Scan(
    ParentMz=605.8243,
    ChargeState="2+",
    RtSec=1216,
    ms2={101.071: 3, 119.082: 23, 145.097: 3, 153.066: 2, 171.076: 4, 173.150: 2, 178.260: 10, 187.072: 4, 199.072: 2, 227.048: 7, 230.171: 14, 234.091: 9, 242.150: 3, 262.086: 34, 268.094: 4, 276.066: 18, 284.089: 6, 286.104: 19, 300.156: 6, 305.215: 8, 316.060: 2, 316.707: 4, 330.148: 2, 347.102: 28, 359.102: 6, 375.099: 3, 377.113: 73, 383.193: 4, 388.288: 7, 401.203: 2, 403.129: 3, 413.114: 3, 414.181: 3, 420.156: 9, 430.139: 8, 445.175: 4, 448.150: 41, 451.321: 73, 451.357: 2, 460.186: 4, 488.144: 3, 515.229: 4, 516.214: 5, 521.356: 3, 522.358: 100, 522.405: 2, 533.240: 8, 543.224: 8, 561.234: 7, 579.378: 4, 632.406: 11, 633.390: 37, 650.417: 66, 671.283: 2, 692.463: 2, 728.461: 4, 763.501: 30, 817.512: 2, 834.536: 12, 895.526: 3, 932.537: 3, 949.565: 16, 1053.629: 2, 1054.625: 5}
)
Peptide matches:
#1 TC[Carbamidomethyl]DALQAK[TMTpro] (confidence 99%)
PTMs: carbamidomethylation on C2 and a TMTpro tag on K8
Chemical formula: C44[13C]7H88N12[15N]2O17S
Intensity explained: 79%
Backbone bonds with an ion: 6 of 7
From protein: NAD(P) transhydrogenase, mitochondrial (Nnt, Q61941)
Organism: Mus musculus
Stretches of unproven order: T1-C2
Fragment ions:
* 101.071 = Q immonium
* 187.072 = internal-DA
* 234.091 = a2
* 242.150 = internal-LQ
* 262.086 = b2
* 276.066 = internal-C[Carbamidomethyl]D
* 300.156 = internal-DAL
* 305.215 = cleaved tag
* 347.102 = internal-C[Carbamidomethyl]DA
* 359.102 = b3-18
* 377.113 = b3
* 420.156 = a4
* 430.139 = b4-18
* 448.150 = b4
* 451.321 = y1
* 460.186 = internal-C[Carbamidomethyl]DAL
* 522.358 = y2
* 533.240 = a5
* 543.224 = b5-18
* 561.234 = b5
* 632.406 = y3-18
* 633.390 = y3-17
* 650.417 = y3
* 671.283 = b6-18
* 763.501 = y4
* 817.512 = y5-17
* 834.536 = y5
* 932.537 = y6-17
* 949.565 = y6

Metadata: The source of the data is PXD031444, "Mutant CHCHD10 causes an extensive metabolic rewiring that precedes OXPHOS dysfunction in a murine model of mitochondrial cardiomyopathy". The sample material stems from Mus musculus. Sample details: material: heart. The peptides come from proteins digested with trypsin. Fragment spectra were generated by HCD and measured on Orbitrap Fusion Lumos.